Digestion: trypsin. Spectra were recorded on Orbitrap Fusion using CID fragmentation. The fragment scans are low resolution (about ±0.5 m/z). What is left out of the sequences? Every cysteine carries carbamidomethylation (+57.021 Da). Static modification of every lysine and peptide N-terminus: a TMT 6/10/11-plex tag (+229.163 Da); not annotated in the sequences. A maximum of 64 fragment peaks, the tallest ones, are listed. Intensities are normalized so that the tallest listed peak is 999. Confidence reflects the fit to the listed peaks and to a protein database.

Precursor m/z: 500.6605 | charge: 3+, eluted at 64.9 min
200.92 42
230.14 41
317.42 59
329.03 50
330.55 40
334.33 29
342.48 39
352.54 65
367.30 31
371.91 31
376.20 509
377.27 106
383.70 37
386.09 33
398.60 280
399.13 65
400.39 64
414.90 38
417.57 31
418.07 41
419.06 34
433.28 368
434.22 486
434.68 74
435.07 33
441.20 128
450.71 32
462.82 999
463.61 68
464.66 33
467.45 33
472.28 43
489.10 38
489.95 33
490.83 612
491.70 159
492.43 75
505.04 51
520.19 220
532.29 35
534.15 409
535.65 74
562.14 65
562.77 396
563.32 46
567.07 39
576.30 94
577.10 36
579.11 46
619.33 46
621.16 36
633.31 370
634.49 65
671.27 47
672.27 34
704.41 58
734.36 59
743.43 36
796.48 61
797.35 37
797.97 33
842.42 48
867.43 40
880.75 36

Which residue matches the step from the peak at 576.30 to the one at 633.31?
The residue matching the gap of 57.01 is glycine (G), residue mass 57.02.

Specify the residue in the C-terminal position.
Lysine, i.e. K.

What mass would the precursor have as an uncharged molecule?
1498.960 Da, which is the difference m/z − 1.00728 multiplied by 3.

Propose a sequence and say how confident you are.
  VAILAVAGAEK	almost certain, 99%

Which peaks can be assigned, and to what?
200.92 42 unknown
230.14 41 unknown
317.42 59 unknown
329.03 50 unknown
330.55 40 unknown
334.33 29 unknown
342.48 39 unknown
352.54 65 unknown
367.30 31 unknown
371.91 31 unknown
376.20 509 y1
377.27 106 y1 isotope
383.70 37 unknown
386.09 33 unknown
398.60 280 b6^2+
399.13 65 unknown
400.39 64 unknown
414.90 38 unknown
417.57 31 unknown
418.07 41 unknown
419.06 34 unknown
433.28 368 unknown
434.22 486 b7^2+
434.68 74 unknown
435.07 33 unknown
441.20 128 unknown
450.71 32 unknown
462.82 999 b8^2+
463.61 68 unknown
464.66 33 unknown
467.45 33 unknown
472.28 43 unknown
489.10 38 unknown
489.95 33 unknown
490.83 612 unknown
491.70 159 unknown
492.43 75 unknown
505.04 51 unknown
520.19 220 unknown
532.29 35 unknown
534.15 409 unknown
535.65 74 unknown
562.14 65 unknown
562.77 396 b10^2+
563.32 46 unknown
567.07 39 unknown
576.30 94 y3
577.10 36 y3 isotope
579.11 46 unknown
619.33 46 unknown
621.16 36 unknown
633.31 370 y4
634.49 65 y4 isotope
671.27 47 unknown
672.27 34 unknown
704.41 58 y5
734.36 59 unknown
743.43 36 unknown
796.48 61 b6
797.35 37 b6 isotope
797.97 33 unknown
842.42 48 unknown
867.43 40 b7
880.75 36 unknown

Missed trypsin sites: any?
Missed sites: 0.